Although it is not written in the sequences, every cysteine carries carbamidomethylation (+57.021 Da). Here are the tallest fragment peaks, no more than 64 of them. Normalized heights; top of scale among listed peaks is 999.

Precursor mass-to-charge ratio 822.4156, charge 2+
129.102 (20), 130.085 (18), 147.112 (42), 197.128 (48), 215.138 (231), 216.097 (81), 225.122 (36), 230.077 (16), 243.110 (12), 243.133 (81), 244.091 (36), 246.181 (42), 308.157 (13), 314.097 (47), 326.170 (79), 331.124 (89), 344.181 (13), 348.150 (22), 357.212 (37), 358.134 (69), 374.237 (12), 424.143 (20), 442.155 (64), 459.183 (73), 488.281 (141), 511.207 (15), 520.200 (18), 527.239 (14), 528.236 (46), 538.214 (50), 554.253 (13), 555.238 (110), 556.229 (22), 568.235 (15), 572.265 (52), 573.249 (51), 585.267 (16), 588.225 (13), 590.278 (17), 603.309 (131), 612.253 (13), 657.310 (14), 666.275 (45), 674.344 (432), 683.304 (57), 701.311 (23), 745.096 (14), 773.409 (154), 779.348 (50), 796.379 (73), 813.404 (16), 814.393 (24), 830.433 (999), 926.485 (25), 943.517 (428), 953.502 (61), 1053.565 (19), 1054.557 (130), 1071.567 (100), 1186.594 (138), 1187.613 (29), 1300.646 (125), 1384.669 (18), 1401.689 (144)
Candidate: EITNDQLGVADNQVK (high)
Formula: C68H114N20O27 | Share of listed intensity explained: 86% | Cleavages seen: 13 of 14 | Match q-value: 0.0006 | Source protein: Small ribosomal subunit protein uS2 (GSPATT00020499001, A0DUX0) | Position in protein: 203-217 | Precursor neutral mass: 1642.817 Da | Residues the ladder does not order: E1-I2
Fragment ions: {"y8": 830.43, "y6": 674.34, "y9": 943.52, "a2": 215.14, "y7": 773.41, "y13": 1401.69, "y4": 488.28, "y11": 1186.59, "y5": 603.31, "y10-NH3": 1054.56, "y12": 1300.65, "b5-H2O": 555.24, "y10": 1071.57, "int(TND)": 331.12, "b2": 243.13, "int(TN)": 216.10, "b3-H2O": 326.17, "int(TNDQ)": 459.18, "b7-H2O": 796.38, "int(NDQ)": 358.13, "b6-H2O": 683.30, "b5": 573.25, "y2": 246.18, "y1": 147.11, "y3-NH3": 357.21, "b2-H2O": 225.12, "int(DQ)": 244.09, "y9-NH3": 926.49, "b7": 814.39, "b6": 701.31, "b5-NH3": 556.23, "y1-H2O": 129.10, "y10-H2O": 1053.57, "y13-NH3": 1384.67, "y1-NH3": 130.09, "parent-H2O++": 813.40, "int(ND)": 230.08, "y6-NH3": 657.31, "b3": 344.18, "y3": 374.24, "int(NQ)": 243.11}

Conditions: The sample analysed here came from Paramecium tetraurelia. Proteins were cut into peptides with trypsin. The mass spectrometer was timsTOF Pro 2.